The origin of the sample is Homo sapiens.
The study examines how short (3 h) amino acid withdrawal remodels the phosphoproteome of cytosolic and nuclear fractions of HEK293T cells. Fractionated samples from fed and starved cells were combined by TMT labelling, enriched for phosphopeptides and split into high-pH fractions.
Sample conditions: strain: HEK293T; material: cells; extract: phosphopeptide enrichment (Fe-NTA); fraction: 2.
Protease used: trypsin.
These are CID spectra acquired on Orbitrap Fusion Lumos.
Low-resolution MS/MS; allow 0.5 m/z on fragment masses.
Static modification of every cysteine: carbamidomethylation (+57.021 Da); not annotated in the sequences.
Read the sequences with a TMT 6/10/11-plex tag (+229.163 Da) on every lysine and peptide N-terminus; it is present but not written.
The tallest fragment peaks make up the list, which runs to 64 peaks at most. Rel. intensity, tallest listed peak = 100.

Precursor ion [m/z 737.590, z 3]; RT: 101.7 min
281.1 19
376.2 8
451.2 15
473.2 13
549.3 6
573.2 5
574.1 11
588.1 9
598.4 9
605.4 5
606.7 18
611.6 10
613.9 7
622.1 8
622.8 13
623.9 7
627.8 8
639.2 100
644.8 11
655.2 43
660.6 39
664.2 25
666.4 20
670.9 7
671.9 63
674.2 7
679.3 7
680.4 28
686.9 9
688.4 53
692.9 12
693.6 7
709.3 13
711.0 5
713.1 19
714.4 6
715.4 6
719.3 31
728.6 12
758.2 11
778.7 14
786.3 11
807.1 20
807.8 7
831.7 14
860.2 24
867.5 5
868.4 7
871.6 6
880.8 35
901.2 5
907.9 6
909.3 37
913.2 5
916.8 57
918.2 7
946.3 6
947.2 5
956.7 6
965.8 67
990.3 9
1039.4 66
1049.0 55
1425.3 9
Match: EES[Phospho]EES[Phospho]DDDMGFGLFD [90%]
Mods: phosphorylation on S3 and phosphorylation on S6 | Elemental formula: C83[13C]4H126N17[15N]O43P2S | Backbone bonds with an ion: 8 of 15 | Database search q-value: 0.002 | Observed mass: 2209.748 Da | Order not shown by the fragments: E1-E5, S6-D9
Explained peaks:
965.8 b14 2+
1039.4 b15 2+
916.8 b14-H3PO4 2+
655.2 y6 or b3
909.3 b13 2+
880.8 b12 2+
664.2 b9-H3PO4 2+
860.2 b13-H3PO4 2+
807.1 b11 2+
281.1 y2
713.1 b9 2+
606.7 b8-H3PO4 2+
451.2 y4
778.7 b10 2+
831.7 b12-H3PO4 2+
758.2 b11-H3PO4 2+
786.3 y7
1425.3 b9
990.3 b15-H3PO4 2+
598.4 y5
376.2 y3-H2O
913.2 b5